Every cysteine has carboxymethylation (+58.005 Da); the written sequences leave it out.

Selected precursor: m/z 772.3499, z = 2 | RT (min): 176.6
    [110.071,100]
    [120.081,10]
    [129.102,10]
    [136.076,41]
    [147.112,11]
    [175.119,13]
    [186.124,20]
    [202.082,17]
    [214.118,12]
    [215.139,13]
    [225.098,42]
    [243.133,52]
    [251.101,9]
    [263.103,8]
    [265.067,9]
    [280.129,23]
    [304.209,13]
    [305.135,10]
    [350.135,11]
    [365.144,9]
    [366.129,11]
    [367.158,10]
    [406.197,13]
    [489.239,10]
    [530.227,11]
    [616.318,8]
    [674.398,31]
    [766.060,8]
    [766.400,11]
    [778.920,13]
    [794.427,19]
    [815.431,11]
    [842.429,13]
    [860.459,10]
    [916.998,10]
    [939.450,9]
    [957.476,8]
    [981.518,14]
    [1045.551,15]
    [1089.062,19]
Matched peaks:
ion	m/z
y1	147.112
y1-H2O	129.102
a2	265.067
Y immonium	136.076
Matches:
- MCNEQAYSLAVEK (30%)
- MCNEQAYSIAVEK (10%)
- something else (60%)

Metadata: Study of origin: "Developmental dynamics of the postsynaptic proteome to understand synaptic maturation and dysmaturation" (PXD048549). Organisms in this study: Callithrix jacchus and Mus musculus. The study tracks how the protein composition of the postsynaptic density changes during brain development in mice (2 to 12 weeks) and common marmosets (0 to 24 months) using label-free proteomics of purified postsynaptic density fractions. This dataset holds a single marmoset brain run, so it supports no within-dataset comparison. Experimental condition: health: normal; time: adult; extract: postsynaptic density fraction. The protease used was trypsin. Run on Q Exactive HF-X, fragmented with HCD.